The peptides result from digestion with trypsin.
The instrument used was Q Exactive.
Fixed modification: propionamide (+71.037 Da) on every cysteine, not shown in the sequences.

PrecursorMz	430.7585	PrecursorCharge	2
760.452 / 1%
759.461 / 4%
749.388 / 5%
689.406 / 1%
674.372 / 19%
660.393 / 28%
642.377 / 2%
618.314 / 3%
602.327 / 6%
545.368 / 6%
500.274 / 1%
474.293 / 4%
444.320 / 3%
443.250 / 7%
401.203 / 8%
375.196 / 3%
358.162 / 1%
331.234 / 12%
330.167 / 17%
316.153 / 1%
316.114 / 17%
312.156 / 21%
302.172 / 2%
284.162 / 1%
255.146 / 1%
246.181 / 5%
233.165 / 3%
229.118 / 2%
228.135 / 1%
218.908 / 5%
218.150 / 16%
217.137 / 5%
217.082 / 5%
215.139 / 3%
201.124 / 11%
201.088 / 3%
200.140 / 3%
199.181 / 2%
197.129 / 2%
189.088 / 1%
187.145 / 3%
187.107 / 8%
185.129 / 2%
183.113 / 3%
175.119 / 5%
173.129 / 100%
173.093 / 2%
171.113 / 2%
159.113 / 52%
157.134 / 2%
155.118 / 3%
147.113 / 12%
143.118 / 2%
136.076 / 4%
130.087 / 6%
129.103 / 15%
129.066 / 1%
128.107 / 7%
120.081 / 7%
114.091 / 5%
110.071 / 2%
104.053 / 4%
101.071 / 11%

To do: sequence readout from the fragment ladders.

Precursor neutral mass is 859.502 Da (m/z 430.7585, charge state 2+).

y series, read from the C-terminus, starting from water plus a proton (19.018):
y1 147.113: +128.095 = K
y2 218.150: +71.037 = A
y3 331.234: +113.084 = L/I
y4 444.320: +113.086 = L/I
y5 545.368: +101.048 = T
y6 660.393: +115.025 = D
y7 759.461: +99.068 = V
From the last y ion to the intact peptide (MH+): 101.05 = T

b series, N-terminal residue first, counted from a proton (1.007):
b2 201.124: +200.117 = tentatively L/I + S, or T + V, order unknown
b3 316.153: +115.029 = D

Answer: the peptide is TVDTILAK, with calculated mass 859.501 Da. The steps do not tell L from I, so the letters chosen there are not shown by the ladders.

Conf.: 0.99
Labelled peaks:
173.129  a2
660.393  y6
312.156  int DTI-H2O
330.167  int DTI
218.150  y2
129.103  y1-H2O
147.113  y1
331.234  y3
201.124  b2
443.250  int DTIL
545.368  y5
130.087  y1-NH3
217.082  int DT
759.461  y7
215.139  int TI
187.145  int TI-CO
200.140  y2-H2O
183.113  b2-H2O
444.320  y4
642.377  y6-H2O
197.129  int TI-H2O
157.134  int LA-CO
185.129  int LA
316.153  b3
189.088  int DT-CO